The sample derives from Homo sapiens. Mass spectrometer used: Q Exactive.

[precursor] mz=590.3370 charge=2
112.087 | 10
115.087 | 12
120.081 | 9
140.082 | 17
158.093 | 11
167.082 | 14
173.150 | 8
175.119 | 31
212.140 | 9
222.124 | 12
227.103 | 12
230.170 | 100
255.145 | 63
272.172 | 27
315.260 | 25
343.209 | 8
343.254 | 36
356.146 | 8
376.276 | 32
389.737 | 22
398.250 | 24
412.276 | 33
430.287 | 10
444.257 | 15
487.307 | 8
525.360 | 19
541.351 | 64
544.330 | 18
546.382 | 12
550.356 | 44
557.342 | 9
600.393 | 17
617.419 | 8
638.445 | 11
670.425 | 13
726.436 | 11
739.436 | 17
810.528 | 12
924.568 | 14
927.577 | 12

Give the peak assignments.
ion	m/z
y1+ +R	175.119
y2+ +P	272.172
y3+ +A	343.209
y4+ +T	444.257
y5+ +I	557.342
y6+ +L	670.425
b1+ +(tmt)-L	343.254
y1-NH3+	158.093
y2-NH3+	255.145
b2-H3PO4+	412.276
b3-H3PO4+	525.360
b4-H3PO4+	638.445
b6-H3PO4+	810.528
a1+	315.260
precursor-H3PO4++	541.351
imm. R-NH3	112.087
intact tag	230.170

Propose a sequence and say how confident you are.
(tmt)-LS(ph)LITAPR, very high